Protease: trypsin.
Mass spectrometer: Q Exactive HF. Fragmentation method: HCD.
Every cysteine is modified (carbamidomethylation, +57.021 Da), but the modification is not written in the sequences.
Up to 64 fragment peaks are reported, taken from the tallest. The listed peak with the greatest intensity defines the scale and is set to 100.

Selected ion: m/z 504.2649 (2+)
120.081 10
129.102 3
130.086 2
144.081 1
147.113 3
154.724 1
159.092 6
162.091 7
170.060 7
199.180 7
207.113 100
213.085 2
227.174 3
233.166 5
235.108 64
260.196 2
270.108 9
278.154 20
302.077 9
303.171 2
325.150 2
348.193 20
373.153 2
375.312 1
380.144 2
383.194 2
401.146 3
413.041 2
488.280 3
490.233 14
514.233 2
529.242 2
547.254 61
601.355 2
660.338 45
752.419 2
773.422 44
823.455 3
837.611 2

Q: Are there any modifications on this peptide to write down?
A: Nope.

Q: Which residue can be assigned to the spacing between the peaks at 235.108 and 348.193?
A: The separation is 113.085, consistent with leucine or isoleucine (L/I) at residue mass 113.084.

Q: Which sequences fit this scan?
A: SFLLGPDMK
ID confidence: secure

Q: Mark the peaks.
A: 147.11: y1 +K | 278.15: y2 +M | 490.23: y4 +PD | 547.25: y5 +G | 660.34: y6 +L | 773.42: y7 +L | 235.11: b2 +SF | 348.19: b3 +L | 129.10: y1-H2O | 130.09: y1-NH3 | 529.24: y5-H2O | 207.11: a2 | 199.18: internal-LL-CO | 213.09: internal-PD | 227.17: internal-LL | 270.11: internal-GPD | 383.19: internal-LGPD | 401.15: internal-GPDM | 120.08: imm. F

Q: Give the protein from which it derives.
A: Uncharacterized protein (BSQ49_07145, A0A3S6QPR1, Liquorilactobacillus hordei), residues 61 to 69.

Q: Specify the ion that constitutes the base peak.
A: Peak m/z 207.113 -> a2: the first 2 residues (SF), charge 1+, minus CO.

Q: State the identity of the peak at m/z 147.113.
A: m/z 147.113 is due to y1, that is, the last residue (K), charge 1+.